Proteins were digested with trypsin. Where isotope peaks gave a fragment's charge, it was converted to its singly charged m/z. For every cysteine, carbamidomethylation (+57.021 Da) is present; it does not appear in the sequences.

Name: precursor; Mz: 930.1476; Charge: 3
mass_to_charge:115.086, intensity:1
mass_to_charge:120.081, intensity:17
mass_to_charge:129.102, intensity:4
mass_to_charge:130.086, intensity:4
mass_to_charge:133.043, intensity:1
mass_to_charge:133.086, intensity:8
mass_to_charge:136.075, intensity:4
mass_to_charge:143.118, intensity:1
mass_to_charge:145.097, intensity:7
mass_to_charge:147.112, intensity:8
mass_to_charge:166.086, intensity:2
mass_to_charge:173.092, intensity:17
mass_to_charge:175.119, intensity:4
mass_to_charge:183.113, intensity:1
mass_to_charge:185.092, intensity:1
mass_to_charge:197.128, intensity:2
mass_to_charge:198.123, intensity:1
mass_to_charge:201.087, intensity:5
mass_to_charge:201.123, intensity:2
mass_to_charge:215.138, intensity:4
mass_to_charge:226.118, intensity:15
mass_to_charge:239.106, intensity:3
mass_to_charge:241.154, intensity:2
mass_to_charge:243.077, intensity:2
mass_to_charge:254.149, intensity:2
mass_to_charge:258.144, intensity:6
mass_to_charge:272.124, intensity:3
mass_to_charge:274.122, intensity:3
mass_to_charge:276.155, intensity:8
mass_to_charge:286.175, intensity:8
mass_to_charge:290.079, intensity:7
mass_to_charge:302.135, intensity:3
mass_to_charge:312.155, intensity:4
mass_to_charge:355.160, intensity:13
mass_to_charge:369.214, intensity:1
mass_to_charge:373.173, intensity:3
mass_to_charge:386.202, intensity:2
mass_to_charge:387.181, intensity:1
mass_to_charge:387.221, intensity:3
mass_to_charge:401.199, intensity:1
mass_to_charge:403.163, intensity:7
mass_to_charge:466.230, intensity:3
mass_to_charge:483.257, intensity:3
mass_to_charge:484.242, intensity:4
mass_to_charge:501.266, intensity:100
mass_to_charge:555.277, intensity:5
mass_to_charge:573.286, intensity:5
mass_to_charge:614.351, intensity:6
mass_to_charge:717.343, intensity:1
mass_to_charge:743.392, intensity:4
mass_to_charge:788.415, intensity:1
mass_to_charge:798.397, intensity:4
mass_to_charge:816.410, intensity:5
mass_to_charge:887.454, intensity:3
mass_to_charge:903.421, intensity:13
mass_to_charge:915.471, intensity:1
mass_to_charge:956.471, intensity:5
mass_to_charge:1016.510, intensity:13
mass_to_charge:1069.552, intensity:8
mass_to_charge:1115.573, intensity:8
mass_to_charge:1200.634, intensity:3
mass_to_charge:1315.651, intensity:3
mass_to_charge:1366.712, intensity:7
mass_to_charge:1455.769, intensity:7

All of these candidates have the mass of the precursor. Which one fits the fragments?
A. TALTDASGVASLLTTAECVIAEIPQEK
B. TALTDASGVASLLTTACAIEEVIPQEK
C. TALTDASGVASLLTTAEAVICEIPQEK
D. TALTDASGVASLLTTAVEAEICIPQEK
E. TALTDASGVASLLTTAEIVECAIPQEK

C (TALTDASGVASLLTTAEAVICEIPQEK).

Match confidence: 99%
Peak labels:
y1: 147.112
y2: 276.155
y4: 501.266
y5: 614.351
y6: 743.392
y7: 903.421
y8: 1016.510
y9: 1115.573
y11: 1315.651
b2: 173.092
b3: 286.175
b4: 387.221
b6: 573.286
b8: 717.343
b9: 816.410
b13: 1200.634
y1-18: 129.102
y1-17: 130.086
y2-18: 258.144
y3-18: 386.202
y4-18: 483.257
b4-18: 369.214
b5-18: 484.242
b6-18: 555.277
b9-18: 798.397
b11-18: 956.471
b12-18: 1069.552
b16-18: 1455.769
a2: 145.097
a9: 788.415
internal SL-18: 183.113
internal LT-18: 197.128
internal PQ-28: 198.123
internal AE: 201.087
internal SL: 201.123
internal LT: 215.138
internal PQ: 226.118
internal AEA: 272.124
internal IC: 274.122
internal CE: 290.079
internal TAE: 302.135
internal PQE: 355.160
internal TAEA: 373.173
internal ALTD: 401.199
internal ICE: 403.163
Imm-C(cam): 133.043